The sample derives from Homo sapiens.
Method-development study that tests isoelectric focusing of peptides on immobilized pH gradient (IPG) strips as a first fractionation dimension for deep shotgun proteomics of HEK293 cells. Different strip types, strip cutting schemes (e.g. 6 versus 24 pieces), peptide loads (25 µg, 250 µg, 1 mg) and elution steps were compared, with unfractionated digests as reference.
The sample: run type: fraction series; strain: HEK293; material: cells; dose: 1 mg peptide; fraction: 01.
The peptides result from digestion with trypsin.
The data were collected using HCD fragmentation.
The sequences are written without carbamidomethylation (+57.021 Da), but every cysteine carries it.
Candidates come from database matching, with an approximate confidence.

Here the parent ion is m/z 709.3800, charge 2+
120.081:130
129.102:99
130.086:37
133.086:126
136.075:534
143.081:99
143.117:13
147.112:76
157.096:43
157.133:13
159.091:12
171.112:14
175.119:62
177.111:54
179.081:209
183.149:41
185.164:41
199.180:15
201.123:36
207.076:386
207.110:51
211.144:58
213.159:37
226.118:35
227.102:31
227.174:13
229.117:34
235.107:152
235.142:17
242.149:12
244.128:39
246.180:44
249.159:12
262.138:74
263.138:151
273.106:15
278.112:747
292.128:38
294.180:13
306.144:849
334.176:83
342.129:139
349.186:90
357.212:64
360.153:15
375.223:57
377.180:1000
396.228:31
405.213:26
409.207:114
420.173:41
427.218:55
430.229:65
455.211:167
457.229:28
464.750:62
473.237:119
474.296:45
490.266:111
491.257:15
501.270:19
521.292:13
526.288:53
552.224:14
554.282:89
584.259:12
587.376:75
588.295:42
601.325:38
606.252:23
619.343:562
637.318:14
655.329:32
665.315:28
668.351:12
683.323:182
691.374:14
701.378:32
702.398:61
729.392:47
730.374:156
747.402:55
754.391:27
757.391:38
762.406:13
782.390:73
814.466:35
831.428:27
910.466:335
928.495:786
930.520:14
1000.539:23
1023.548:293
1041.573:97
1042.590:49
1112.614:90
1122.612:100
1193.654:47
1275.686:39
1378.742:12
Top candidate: [+43.0058]-VYALPEDLVEVK
Probability: 0.99
Elemental formula: C65H104N14O21 | Mass error: -3.2 ppm | From protein: Plastin-3 (PLS3, P13797) | Measured neutral mass: 1416.745 Da
Labelled peaks:
- 129.102: y1-H2O
- 130.086: y1-NH3
- 136.075: imm. Y
- 143.081: b1
- 147.112: y1
- 183.149: int(LP-CO)
- 185.164: int(LV-CO)
- 201.123: int(DL-CO)
- 207.110: int(YA-CO)
- 211.144: int(LP)
- 213.159: int(LV)
- 227.102: int(PE)
- 229.117: int(DL)
- 235.107: int(YA)
- 246.180: y2
- 306.144: b2
- 342.129: int(PED)
- 349.186: a3
- 357.212: y3-H2O
- 375.223: y3
- 377.180: b3
- 455.211: int(LPED)
- 457.229: int(EDLV)
- 464.750: y8++
- 490.266: b4
- 521.292: y9++
- 554.282: int(PEDLV)
- 587.376: y5
- 683.323: int(PEDLVE)
- 702.398: y6
- 928.495: y8
- 1041.573: y9
- 1112.614: y10
- 1275.686: y11